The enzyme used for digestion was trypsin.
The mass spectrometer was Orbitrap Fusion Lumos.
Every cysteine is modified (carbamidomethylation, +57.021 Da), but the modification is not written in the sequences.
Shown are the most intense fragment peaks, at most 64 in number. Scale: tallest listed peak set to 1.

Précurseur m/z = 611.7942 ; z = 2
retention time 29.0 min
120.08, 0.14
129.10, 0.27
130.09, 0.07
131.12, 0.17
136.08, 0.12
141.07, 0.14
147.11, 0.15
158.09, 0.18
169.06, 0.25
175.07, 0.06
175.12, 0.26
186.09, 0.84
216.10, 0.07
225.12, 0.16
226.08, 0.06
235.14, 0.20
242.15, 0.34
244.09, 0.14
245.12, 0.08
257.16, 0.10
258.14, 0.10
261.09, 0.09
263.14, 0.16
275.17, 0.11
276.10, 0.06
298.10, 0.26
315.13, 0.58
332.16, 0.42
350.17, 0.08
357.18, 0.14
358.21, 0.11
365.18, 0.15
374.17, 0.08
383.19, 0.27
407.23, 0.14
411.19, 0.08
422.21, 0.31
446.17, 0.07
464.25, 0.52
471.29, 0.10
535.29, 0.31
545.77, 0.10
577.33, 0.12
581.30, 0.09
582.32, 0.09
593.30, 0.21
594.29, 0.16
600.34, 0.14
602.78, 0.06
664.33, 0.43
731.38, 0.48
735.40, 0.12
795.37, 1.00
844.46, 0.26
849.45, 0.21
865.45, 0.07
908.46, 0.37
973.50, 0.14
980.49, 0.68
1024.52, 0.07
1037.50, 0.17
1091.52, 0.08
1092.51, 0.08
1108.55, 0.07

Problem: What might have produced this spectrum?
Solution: ANELMELM(ox)QK
Assignment confidence: 0.99

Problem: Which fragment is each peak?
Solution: {"147.11": "y1", "275.17": "y2", "422.21": "y3", "535.29": "y4", "664.33": "y5", "795.37": "y6", "908.46": "y7", "1037.50": "y8", "186.09": "b2", "315.13": "b3", "129.10": "y1-H2O", "130.09": "y1-NH3", "257.16": "y2-H2O", "258.14": "y2-NH3", "358.21": "y3-CH4SO", "471.29": "y4-CH4SO", "600.34": "y5-CH4SO", "731.38": "y6-CH4SO", "844.46": "y7-CH4SO", "973.50": "y8-CH4SO", "169.06": "b2-NH3", "298.10": "b3-NH3", "411.19": "b4-NH3", "158.09": "a2", "602.78": "parent-H2O++", "216.10": "int(NE-CO)", "226.08": "int(NE-H2O)", "244.09": "int(NE)", "261.09": "int(ME)", "276.10": "int(M(ox)Q)", "357.18": "int(NEL)", "374.17": "int(ELM)"}
Likely also present: IQMNSAIGPYK, charge 2, m/z 611.32; its peaks: b2 242.15, y3 407.23, y4 464.25, y5 577.33, y7 735.40, y8 849.45, y9 980.49, y10 1108.55